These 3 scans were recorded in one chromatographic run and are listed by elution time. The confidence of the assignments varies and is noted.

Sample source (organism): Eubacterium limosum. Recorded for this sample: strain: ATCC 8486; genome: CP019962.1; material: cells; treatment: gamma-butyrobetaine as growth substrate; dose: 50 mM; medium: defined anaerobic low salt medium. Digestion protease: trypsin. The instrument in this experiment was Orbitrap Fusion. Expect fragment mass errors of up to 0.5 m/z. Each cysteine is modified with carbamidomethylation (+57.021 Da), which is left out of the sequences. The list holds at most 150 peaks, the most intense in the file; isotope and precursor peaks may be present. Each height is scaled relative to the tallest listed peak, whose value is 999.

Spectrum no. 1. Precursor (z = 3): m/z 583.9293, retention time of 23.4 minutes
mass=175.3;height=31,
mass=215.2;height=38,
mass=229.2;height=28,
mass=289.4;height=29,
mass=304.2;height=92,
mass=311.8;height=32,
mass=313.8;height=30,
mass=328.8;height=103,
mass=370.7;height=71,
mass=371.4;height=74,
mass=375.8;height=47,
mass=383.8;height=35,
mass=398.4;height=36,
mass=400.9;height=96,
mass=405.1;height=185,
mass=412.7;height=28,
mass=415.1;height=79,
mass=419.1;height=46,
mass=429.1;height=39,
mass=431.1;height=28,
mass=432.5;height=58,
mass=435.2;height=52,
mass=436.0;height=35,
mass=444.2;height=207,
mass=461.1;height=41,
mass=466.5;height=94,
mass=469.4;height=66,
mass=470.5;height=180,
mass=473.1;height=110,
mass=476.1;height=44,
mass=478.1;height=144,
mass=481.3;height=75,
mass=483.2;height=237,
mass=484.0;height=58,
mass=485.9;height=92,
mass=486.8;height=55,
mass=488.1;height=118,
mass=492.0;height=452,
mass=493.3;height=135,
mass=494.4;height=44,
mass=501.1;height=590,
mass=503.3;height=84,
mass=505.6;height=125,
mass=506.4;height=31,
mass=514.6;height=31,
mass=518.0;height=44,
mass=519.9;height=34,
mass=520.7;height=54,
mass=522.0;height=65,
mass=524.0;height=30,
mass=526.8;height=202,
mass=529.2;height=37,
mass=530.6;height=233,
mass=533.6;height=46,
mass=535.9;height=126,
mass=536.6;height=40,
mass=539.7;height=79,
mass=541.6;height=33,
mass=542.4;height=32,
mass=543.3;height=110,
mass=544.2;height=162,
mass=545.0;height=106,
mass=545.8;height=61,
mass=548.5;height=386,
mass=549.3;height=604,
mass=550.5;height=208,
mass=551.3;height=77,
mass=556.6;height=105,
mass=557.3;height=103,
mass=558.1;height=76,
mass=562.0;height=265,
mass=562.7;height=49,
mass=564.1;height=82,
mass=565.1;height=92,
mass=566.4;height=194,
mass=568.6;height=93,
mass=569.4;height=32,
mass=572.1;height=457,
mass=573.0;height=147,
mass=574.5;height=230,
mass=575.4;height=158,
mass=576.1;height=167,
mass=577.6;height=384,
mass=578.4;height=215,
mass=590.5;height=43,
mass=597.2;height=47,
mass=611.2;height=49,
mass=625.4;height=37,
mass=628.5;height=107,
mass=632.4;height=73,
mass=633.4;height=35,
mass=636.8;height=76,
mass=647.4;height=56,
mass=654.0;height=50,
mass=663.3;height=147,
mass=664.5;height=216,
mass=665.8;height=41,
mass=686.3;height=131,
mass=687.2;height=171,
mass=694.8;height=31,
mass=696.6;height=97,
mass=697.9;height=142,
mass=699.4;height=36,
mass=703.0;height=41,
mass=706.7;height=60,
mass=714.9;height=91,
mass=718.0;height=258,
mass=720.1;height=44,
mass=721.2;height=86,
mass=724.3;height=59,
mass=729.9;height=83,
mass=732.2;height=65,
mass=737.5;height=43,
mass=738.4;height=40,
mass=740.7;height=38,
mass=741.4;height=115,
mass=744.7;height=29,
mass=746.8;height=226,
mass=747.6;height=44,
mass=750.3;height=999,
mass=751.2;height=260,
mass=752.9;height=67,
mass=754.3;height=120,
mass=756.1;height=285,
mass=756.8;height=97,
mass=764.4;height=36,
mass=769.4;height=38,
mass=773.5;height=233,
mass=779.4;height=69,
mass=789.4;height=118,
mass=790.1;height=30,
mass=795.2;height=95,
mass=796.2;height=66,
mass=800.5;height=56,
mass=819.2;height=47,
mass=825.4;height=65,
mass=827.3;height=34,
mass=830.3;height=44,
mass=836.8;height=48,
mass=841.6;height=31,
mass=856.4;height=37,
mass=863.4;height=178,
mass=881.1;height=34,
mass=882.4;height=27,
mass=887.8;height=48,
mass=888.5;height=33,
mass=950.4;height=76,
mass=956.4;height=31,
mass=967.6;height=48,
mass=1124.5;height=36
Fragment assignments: 175.3: y1 +R; 304.2: y2 +E; 419.1: y3 +D; 548.5: y4 +E; 663.3: y5 +D; 750.3: y6 +S; 863.4: y7 +I; 950.4: y8 +S; 789.4: y13++; 526.8: y13+++; 686.3: b6; 800.5: b7 +N; 400.9: b7++; 444.2: b8++ +S; 501.1: b9++ +I; 544.2: b10++ +S; 492.0: b9-H2O++; 751.2: y6 iso1
Suggested sequence: N(deam)GRPM(ox)INSISDEDER
Assignment confidence: 0.95
Formula: C68H112N22O30S
Calculated mass: 1748.7635 Da
Matched intensity: 26%

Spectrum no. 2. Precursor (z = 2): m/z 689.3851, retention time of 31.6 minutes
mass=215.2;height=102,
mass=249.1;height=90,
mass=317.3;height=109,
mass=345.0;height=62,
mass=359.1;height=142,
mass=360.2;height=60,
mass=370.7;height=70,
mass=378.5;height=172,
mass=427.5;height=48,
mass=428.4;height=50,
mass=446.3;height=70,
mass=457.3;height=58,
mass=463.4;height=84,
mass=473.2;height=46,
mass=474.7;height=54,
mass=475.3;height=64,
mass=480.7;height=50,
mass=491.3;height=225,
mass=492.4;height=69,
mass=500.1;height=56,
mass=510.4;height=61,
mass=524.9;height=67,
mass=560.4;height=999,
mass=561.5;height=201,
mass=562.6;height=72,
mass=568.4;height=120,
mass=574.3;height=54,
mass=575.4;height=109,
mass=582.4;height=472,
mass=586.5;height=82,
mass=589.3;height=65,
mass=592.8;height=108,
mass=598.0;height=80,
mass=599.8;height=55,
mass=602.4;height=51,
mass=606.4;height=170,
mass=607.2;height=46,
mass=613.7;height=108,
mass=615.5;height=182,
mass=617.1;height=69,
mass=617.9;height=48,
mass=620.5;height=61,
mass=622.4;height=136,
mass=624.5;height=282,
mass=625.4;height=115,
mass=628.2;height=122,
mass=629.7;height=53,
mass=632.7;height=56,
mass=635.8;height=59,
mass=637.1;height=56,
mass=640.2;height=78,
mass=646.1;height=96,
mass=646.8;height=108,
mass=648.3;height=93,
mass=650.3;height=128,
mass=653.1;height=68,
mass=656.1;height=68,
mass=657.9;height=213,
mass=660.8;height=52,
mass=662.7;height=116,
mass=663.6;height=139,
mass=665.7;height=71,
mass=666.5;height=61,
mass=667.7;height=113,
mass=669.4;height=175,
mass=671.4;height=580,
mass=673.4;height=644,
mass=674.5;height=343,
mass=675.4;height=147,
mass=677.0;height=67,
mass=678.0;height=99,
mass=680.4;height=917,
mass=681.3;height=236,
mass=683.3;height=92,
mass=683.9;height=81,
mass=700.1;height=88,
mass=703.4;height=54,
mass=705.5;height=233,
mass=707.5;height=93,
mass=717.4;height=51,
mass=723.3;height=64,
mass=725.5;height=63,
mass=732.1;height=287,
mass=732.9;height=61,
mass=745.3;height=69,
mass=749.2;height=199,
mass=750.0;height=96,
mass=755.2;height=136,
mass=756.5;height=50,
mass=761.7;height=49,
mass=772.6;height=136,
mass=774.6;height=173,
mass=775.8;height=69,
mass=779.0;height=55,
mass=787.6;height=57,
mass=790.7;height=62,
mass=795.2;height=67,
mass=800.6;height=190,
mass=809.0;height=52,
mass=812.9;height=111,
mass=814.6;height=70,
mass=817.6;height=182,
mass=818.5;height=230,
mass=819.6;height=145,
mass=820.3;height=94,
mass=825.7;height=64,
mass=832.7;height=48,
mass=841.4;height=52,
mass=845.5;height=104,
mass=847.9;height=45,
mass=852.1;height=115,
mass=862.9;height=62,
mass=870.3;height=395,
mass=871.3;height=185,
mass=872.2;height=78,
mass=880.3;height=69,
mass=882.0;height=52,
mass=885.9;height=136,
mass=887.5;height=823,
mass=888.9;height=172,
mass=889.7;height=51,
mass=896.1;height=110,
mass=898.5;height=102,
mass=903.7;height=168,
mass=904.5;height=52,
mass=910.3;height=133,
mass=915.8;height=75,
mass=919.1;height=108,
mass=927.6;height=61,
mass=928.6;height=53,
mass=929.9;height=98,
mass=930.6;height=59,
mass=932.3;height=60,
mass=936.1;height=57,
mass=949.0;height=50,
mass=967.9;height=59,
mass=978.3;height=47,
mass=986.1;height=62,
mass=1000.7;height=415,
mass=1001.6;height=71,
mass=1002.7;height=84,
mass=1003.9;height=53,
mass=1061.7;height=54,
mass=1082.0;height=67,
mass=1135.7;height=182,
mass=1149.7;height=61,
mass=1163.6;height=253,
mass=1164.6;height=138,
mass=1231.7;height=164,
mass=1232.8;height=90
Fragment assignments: 317.3: y3 +GLK; 446.3: y4 +Q(deam); 560.4: y5 +N; 673.4: y6 +I; 772.6: y7 +V; 887.5: y8 +D; 1000.7: y9 +I; 1163.6: y10 +Y; 582.4: y10++; 215.2: b2 +LT; 491.3: b4 +YI; 606.4: b5 +D; 705.5: b6 +V; 818.5: b7 +I; 1061.7: b9 +NQ(deam); 1231.7: b11 +GL; 428.4: y4-H2O; 473.2: b4-H2O; 800.6: b7-H2O; 463.4: a4; 680.4: precursor-H2O++; 492.4: b4 iso1; 561.5: y5 iso1; 674.5: y6 iso1; 819.6: b7 iso1; 1001.6: y9 iso1; 1164.6: y10 iso1; 1232.8: b11 iso1
Suggested sequence: LTYIDVINQ(deam)GLK
Assignment confidence: 0.85
Not ruled out: LTYIDVIN(deam)QGLK (prob. 0.10)
Formula: C63H104N14O20
Calculated mass: 1376.7551 Da
Matched intensity: 38%
Protein: Uridylate kinase (pyrH, A0A0U3FE51)
Protein positions: 181-192

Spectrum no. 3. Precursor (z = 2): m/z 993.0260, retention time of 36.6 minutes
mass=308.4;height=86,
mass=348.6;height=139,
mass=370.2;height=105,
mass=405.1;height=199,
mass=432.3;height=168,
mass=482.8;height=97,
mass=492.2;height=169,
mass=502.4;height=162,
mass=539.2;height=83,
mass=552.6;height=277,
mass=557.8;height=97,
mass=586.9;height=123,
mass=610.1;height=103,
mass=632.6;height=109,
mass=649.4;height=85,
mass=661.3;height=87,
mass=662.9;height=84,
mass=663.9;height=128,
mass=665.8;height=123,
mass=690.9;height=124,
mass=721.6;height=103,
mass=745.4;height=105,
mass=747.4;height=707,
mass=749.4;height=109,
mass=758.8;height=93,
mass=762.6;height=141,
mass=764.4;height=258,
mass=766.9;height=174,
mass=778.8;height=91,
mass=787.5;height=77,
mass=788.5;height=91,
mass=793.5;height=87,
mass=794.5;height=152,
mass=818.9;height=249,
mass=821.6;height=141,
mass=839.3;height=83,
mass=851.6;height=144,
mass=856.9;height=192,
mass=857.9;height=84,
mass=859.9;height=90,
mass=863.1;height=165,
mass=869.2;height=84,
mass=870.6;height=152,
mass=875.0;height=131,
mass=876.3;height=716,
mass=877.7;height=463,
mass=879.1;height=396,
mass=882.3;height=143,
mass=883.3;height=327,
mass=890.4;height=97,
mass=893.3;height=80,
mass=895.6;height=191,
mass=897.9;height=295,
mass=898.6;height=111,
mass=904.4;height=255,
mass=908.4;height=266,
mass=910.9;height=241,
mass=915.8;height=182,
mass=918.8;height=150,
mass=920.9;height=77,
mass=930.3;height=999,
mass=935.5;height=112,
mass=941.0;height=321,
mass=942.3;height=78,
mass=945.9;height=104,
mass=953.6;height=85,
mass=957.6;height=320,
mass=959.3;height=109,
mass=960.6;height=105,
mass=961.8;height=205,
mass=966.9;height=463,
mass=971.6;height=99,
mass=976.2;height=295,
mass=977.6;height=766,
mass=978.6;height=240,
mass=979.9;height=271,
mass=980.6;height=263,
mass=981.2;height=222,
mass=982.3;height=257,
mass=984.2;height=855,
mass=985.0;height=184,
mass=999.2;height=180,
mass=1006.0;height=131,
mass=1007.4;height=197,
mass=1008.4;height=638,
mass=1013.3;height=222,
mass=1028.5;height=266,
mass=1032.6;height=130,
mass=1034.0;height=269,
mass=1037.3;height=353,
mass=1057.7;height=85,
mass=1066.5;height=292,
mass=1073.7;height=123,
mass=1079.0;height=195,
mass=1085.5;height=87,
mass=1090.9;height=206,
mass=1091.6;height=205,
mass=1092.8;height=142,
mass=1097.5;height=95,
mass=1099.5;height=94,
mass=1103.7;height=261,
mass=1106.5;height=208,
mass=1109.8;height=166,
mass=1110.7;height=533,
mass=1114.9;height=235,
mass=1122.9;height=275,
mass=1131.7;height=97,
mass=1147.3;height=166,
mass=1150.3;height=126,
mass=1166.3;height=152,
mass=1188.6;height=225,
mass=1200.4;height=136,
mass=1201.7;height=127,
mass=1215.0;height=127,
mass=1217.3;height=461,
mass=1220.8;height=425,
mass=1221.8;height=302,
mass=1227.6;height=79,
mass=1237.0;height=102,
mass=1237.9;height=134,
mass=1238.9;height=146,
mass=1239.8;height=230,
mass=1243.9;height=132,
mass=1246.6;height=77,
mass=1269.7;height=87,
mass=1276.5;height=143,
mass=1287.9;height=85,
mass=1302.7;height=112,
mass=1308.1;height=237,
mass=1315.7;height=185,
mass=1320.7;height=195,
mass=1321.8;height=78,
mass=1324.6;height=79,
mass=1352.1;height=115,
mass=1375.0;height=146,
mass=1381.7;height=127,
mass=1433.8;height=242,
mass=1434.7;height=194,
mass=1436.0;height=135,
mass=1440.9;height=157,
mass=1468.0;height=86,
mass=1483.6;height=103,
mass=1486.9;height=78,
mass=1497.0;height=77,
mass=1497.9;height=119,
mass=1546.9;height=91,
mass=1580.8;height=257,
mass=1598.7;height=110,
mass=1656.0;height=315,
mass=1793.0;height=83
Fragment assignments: 405.1: y3 +TER; 747.4: y6 +NN(deam)L; 876.3: y7 +E; 977.6: y8 +T; 1320.7: y11 +ETL; 1433.8: y12 +I; 1546.9: y13 +I; 879.1: y15++ +PL; 552.6: b5; 794.5: b7 +IE; 895.6: b8 +T; 1008.4: b9 +L; 1109.8: b10 +T; 1238.9: b11 +E; 1580.8: b14 +NN(deam)L; 877.7: b8-H2O; 1220.8: b11-H2O; 1793.0: b16-H2O; 1324.6: a12; 984.2: precursor-H2O++; 978.6: y8 iso1; 1221.8: b11-H2O iso1; 1321.8: y11 iso1; 1434.7: y12 iso1
Suggested sequence: LDPLIIETLTENN(deam)LTER
Assignment confidence: 0.60
Not ruled out: LDPLIIETLTEN(deam)NLTER (prob. 0.40)
Protein: Nucleoid occlusion protein (B2M23_03140, A0AAC9QS87)
Protein positions: 148-164